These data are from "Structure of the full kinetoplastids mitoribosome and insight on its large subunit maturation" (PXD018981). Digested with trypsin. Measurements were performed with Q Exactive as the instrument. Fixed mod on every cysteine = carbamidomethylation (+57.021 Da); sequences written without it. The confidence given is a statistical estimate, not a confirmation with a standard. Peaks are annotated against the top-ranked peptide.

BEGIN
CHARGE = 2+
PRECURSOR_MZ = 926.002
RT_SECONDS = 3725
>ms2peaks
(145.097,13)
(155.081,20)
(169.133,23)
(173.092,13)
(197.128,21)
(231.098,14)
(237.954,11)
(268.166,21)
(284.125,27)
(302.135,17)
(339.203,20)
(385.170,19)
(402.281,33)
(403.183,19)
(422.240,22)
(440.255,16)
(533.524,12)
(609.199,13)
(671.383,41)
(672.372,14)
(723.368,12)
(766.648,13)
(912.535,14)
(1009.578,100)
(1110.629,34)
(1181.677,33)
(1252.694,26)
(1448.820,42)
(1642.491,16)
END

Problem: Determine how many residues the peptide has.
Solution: It contains 19 residues.

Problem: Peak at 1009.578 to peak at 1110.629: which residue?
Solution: The gap is 101.051, which matches threonine (T), residue mass 101.048.

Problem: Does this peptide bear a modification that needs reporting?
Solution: No, none.

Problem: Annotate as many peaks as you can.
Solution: a2 = 145.097; b2-H2O = 155.081; int. PV-CO = 169.133; b2 = 173.092; int. PV = 197.128; int. TE = 231.098; int. PVA = 268.166; b3-H2O = 284.125; b3 = 302.135; int. PVAA = 339.203; b4-H2O = 385.170; y3 = 402.281; b4 = 403.183; y6 = 671.383; b8-H2O = 723.368; y9 = 912.535; y10 = 1009.578; y11 = 1110.629; y12 = 1181.677; y13 = 1252.694; y15 = 1448.820

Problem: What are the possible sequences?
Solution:
#1 ATETPVAATPVAAPGDRVK - very high, 99%

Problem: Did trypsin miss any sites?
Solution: 1, located after R17.